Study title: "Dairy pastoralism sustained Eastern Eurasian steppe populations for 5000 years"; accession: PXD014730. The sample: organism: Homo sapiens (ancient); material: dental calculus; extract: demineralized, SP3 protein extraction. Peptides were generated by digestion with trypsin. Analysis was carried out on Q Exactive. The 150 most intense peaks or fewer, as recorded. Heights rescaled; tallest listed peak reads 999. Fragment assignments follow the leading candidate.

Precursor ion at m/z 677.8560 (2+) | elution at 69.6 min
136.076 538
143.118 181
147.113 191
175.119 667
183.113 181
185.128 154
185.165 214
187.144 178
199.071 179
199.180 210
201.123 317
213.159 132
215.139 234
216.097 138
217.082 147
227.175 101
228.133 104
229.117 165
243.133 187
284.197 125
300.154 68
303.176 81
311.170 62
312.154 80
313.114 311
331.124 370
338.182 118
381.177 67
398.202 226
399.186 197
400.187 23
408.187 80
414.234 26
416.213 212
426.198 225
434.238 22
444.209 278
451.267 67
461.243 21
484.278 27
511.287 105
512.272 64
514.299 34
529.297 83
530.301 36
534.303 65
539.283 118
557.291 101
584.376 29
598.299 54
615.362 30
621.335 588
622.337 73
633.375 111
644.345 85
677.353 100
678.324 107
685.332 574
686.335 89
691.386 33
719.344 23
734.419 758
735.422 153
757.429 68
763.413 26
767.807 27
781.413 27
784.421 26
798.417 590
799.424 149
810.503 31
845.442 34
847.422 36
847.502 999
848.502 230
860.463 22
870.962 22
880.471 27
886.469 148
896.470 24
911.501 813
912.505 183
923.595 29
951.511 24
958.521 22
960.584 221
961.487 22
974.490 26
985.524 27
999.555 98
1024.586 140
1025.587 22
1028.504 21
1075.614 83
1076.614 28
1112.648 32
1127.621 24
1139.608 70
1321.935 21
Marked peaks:
  136.076 Y immonium
  175.119 y1
  216.097 b3
  313.114 b4-H2O
  331.124 b4
  338.182 y2
  416.213 a5
  426.198 b5-H2O
  434.238 y3-NH3
  444.209 b5
  451.267 y3
  461.243 int(LISM[Oxidation])
  529.297 a6
  530.301 a6 13C
  534.303 y4-CH4SO
  539.283 b6-H2O
  557.291 b6
  598.299 y4
  621.335 y5-CH4SO
  622.337 y5-CH4SO 13C
  685.332 y5
  686.335 y5 13C
  734.419 y6-CH4SO
  735.422 y6-CH4SO 13C
  798.417 y6
  799.424 y6 13C
  847.502 y7-CH4SO
  848.502 y7-CH4SO 13C
  911.501 y7
  912.505 y7 13C
  960.584 y8-CH4SO
  1024.586 y8
  1025.587 y8 13C
  1075.614 y9-CH4SO
  1076.614 y9-CH4SO 13C
  1139.608 y9
First choice: GGTDILISM[Oxidation]IYR (prob. 99%)
Mods: oxidation on M9; Monoisotopic mass: 1353.6962 Da; Precursor mass error: +0.9 ppm; Share of listed intensity explained: 62%; Neutral mass: 1353.697 Da